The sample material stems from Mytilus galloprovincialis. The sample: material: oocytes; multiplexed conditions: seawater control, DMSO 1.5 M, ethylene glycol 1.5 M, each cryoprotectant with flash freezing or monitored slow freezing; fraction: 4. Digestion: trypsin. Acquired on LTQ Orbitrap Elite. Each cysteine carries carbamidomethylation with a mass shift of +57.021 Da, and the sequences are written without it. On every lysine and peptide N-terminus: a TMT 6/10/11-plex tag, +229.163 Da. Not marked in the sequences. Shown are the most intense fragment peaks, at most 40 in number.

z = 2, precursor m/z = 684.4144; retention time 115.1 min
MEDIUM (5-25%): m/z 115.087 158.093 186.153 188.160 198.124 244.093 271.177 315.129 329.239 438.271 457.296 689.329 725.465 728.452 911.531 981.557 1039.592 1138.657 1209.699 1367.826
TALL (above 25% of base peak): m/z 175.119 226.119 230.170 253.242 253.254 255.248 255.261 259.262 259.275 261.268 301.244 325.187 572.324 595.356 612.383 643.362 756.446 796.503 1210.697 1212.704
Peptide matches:
1. VQDAIPQVIR | very high
Modified residues: only the fixed ones
Chemical formula: C58[13C]4H107N16[15N]O17
Calculated monoisotopic mass: 1366.8135 Da
Precursor mass error: +0.5 ppm
Bonds covered: 7 of 9
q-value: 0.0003
Protein match: Cysteine desulfurase (MGAL_10B085461, A0A8B6GZT3)
Location: 336-345
Organism: Mytilus galloprovincialis
Neutral mass: 1366.814 Da
Assignments:
158.093	y1-NH3
175.119	y1
230.170	cleaved tag
271.177	y2-NH3
301.244	a1
315.129	int QDA
325.187	int PQV
329.239	b1
438.271	int IPQV
457.296	b2
572.324	b3
595.356	y5-NH3
612.383	y5
643.362	b4
725.465	y6
728.452	a5
756.446	b5
796.503	y7
911.531	y8
981.557	b7
1039.592	y9
1367.826	p